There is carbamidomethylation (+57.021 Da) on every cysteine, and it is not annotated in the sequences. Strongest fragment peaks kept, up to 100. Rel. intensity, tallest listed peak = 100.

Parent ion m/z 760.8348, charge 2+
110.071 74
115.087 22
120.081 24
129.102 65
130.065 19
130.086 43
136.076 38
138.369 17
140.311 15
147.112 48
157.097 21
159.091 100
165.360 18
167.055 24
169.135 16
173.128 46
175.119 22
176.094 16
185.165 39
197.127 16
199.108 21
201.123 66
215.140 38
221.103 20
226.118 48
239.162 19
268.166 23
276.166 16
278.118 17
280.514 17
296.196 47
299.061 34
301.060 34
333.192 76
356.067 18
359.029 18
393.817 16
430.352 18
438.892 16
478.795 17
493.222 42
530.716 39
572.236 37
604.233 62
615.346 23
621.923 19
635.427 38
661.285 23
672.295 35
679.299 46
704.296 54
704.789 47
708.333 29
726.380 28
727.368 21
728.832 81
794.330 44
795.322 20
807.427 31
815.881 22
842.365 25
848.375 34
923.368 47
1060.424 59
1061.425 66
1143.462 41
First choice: ISIM[Oxidation]HEDWCWK, probability 0.99
Mods: oxidation on M4; Molecular formula: C68H97N17O19S2; Monoisotopic mass: 1519.6588 Da; Bonds covered: 10 of 10; Order not shown by the fragments: none
Fragment matches: 147.112 -> y1; 333.192 -> y2; 493.222 -> y3; 679.299 -> y4; 794.330 -> y5; 923.368 -> y6; 1060.424 -> y7; 530.716 -> y7^2+; 604.233 -> y8^2+; 704.296 -> y10^2+; 201.123 -> b2; 842.365 -> b7; 129.102 -> y1-H2O; 130.086 -> y1-NH3; 661.285 -> y4-H2O; 1143.462 -> y8-CH4SO; 572.236 -> y8-CH4SO^2+; 672.295 -> y10-CH4SO^2+; 296.196 -> b3-H2O; 173.128 -> a2; 728.832 -> parent-CH4SO^2+; 110.071 -> imm(H); 159.091 -> imm(W); 704.789 -> y10^2+ iso1; 795.322 -> y5 iso1; 1061.425 -> y7 iso1

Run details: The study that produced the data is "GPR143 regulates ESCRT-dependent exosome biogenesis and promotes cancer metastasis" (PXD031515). Origin (species): Homo sapiens. Mass spectrometer used: Q Exactive.